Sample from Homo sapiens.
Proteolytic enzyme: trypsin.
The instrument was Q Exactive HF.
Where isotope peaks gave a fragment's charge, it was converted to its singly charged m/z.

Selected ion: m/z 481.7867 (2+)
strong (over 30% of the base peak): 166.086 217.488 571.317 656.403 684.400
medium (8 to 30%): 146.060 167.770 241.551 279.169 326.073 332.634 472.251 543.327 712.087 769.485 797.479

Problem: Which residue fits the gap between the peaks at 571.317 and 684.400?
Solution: Between the peaks lies a gap of 113.083, matching leucine or isoleucine (L/I), for which the residue mass is 113.084.

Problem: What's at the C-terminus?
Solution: Phenylalanine, written F.

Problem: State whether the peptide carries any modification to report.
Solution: No, none to report.

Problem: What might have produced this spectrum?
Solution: RSEVVILF - high

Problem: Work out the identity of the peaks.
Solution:
y1 166.086
y2 279.169
b4 472.251
b5 571.317
a6 656.403
b6 684.400
a7 769.485
b7 797.479

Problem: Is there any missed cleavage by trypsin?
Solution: Missed after R1; count 1.

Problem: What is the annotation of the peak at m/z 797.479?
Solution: m/z 797.479 is b7: the first 7 residues (RSEVVIL), charge 1+.

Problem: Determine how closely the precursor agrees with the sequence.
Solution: That is an error of -0.9 ppm, since the calculated m/z is 481.7871.